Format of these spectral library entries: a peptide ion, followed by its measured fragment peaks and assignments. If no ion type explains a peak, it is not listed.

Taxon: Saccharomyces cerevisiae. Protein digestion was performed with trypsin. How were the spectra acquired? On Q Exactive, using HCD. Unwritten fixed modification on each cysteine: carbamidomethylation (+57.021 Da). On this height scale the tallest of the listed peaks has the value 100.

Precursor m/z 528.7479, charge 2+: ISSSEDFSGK
(84.045,9%) [imm E-H2O]
(84.082,16%) [imm K-NH3]
(86.097,100%) [imm L/I]
(102.056,10%) [imm E]
(120.081,6%) [imm F]
(129.102,22%) [y1-H2O]
(147.113,13%) [y1]
(173.129,14%) [a2]
(201.123,12%) [b2]
(291.167,8%) [y3]
(682.312,7%) [y6]
(769.331,4%) [y7]
(856.366,18%) [y8]
(943.398,15%) [y9]
Reliability: 0.99

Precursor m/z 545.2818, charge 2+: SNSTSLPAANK
(84.082,17%) [imm K-NH3]
(86.097,18%) [imm L/I]
(87.056,9%) [imm N]
(129.103,40%) [y1-H2O]
(147.113,17%) [y1]
(174.087,16%) [a2]
(185.056,22%) [b2-NH3]
(202.083,79%) [b2]
(261.156,8%) [y2]
(271.104,17%) [b3-H2O]
(289.115,14%) [b3]
(332.194,16%) [y3]
(403.232,9%) [y4]
(500.284,100%) [y5]
(613.362,17%) [y6]
(700.398,68%) [y7]
(801.443,28%) [y8]
(888.473,39%) [y9]
Reliability: 0.99